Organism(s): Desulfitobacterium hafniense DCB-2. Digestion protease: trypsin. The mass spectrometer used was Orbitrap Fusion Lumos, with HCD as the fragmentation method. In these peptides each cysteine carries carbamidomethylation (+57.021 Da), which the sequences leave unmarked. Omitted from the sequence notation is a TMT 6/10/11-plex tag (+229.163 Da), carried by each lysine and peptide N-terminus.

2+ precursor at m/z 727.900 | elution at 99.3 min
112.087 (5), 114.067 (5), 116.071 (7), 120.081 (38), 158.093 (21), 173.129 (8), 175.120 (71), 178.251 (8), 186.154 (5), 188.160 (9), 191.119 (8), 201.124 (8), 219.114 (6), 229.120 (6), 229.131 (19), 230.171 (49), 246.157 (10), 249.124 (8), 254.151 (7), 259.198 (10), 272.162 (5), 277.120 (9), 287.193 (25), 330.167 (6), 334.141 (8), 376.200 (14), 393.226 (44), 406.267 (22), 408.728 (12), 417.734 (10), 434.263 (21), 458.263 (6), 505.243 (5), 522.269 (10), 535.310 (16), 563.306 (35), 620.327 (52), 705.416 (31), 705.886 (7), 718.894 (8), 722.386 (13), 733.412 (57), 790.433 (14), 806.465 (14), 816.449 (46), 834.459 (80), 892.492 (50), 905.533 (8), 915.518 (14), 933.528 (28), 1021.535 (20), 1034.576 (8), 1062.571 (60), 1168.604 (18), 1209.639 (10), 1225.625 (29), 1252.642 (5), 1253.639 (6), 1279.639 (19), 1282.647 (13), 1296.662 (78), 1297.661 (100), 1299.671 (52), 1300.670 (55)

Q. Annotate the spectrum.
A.
175.12 → y1 +R
246.16 → y2 +A
393.23 → y3 +F
522.27 → y4 +E
722.39 → y6 +TV
892.49 → y8 +GL
1021.54 → y9 +E
1168.60 → y10 +F
287.19 → b1 +G
434.26 → b2 +F
563.31 → b3 +E
620.33 → b4 +G
733.41 → b5 +L
834.46 → b6 +T
933.53 → b7 +V
1062.57 → b8 +E
1209.64 → b9 +F
158.09 → y1-NH3
229.13 → y2-NH3
376.20 → y3-NH3
505.24 → y4-NH3
816.45 → b6-H2O
915.52 → b7-H2O
259.20 → a1
406.27 → a2
535.31 → a3
705.42 → a5
806.47 → a6
905.53 → a7
1034.58 → a8
718.89 → prec-H2O^2+
173.13 → TV-CO internal
191.12 → FA-CO internal
201.12 → TV internal
219.11 → FA internal
229.12 → VE internal
249.12 → FE-CO internal
254.15 → GLT-H2O internal
272.16 → GLT internal
277.12 → FE internal
330.17 → TVE internal
334.14 → FEG internal
112.09 → immonium R-NH3
120.08 → immonium F
230.17 → tag ion

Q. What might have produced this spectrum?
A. GFEGLTVEFAR
Est. probability: 99%
Alternative assignments: nothing close

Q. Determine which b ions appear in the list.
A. b1, b2, b3, b4, b5, b6, b7, b8 and b9.

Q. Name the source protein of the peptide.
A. Phosphopantetheine adenylyltransferase (coaD, B8FTK5), residues 68 to 78.

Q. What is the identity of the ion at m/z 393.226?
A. Peak m/z 393.226 -> y3: the last 3 residues (FAR), charge 1+.